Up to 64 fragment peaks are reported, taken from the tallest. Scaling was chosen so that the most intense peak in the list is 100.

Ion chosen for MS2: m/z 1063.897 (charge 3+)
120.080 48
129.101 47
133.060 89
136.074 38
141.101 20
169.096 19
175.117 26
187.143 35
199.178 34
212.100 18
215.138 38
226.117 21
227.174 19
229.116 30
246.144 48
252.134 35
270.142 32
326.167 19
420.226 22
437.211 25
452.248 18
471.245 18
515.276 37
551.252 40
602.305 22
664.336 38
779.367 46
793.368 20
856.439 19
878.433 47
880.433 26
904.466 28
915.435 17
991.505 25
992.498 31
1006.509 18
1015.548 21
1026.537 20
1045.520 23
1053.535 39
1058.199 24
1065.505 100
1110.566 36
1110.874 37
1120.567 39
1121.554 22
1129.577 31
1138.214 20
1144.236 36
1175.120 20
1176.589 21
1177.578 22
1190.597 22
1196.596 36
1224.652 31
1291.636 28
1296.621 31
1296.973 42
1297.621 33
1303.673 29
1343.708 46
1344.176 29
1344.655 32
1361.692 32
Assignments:
437.211: b4
551.252: b5 +N
664.336: b6 +I
779.367: b7 +N(+0.98)
878.433: b8 +V
991.505: b9 +L
1120.567: b10 +E
1177.578: b11 +G
1291.636: b12 +N
129.101: y1-H2O
1026.537: y18-H2O++
1058.199: prec-NH3+++
120.080: imm F
Peptide candidates:
- LGEHNIN(+0.98)VLEGNEQFIDAANIIKHPKFK, probability 90%
PTMs: deamidation on N7
Matched intensity: 22%
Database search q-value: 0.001
Measured neutral mass: 3188.669 Da
Order taken from the database: L1-H4, E13-K28

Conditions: Sample conditions: material: tomb wall material. The protease used was trypsin. The spectra were recorded on Orbitrap Exploris 480.